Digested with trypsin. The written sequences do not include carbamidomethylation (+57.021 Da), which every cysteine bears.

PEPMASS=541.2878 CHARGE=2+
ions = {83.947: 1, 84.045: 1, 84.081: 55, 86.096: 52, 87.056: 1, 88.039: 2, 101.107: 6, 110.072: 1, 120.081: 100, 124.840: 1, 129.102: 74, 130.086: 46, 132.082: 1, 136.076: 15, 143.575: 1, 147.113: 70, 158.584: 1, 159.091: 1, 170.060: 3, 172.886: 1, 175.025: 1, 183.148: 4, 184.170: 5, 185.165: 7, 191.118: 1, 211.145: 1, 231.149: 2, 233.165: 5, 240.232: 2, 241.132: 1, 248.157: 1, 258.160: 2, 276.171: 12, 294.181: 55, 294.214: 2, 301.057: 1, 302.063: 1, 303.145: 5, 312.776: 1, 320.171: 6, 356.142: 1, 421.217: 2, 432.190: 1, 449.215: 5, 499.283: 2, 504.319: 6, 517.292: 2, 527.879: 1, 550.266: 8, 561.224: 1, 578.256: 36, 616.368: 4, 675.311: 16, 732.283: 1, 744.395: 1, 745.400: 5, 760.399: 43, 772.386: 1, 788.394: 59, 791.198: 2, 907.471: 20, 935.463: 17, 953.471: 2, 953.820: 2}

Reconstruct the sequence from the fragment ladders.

Precursor m/z 541.2878 at 2+ works out to 1080.561 Da neutral mass.

The y-ion series, read from the C-terminus, with a start of 19.018 (water plus a proton):
y1 147.113: +128.095 = K
y2 294.181: +147.068 = F
y4 504.319: +210.138 = a gap consistent with L/I + P
Delta (MH+ - last y): 577.25 = a gap of unknown composition

b ladder, read from the N-terminal end, beginning with a proton (1.007):
b2 320.171: +319.164 = a gap consistent with R + Y
b3 449.215: +129.044 = E
b4 578.256: +129.041 = E
b5 675.311: +97.055 = P
b6 788.394: +113.083 = L/I
b7 935.463: +147.069 = F
Subtracting water and the last b ion from MH+: 128.09 = K

What the steps support is {319.164}EEPLFK; they leave the rest open. Leu and Ile weigh the same, so both are written L.

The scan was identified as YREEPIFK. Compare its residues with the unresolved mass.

319.164 = YR (calculated 319.164)
The peptide's calculated mass is 1080.560 Da.

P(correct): 99%
Assigned peaks:
84.045,immonium E-H2O
84.081,immonium K-NH3
86.096,immonium L/I
101.107,immonium K
120.081,immonium F
129.102,y1-H2O+
130.086,y1-NH3+
136.076,immonium Y
147.113,y1+
183.148,int(PI-CO)
211.145,int(PI)
276.171,y2-H2O+
294.181,y2+
303.145,b2-NH3+
320.171,b2+
421.217,a3+
432.190,b3-NH3+
449.215,b3+
504.319,y4+
550.266,a4+
578.256,b4+
675.311,b5+
744.395,y6-H2O+
760.399,a6+
788.394,b6+
907.471,a7+
935.463,b7+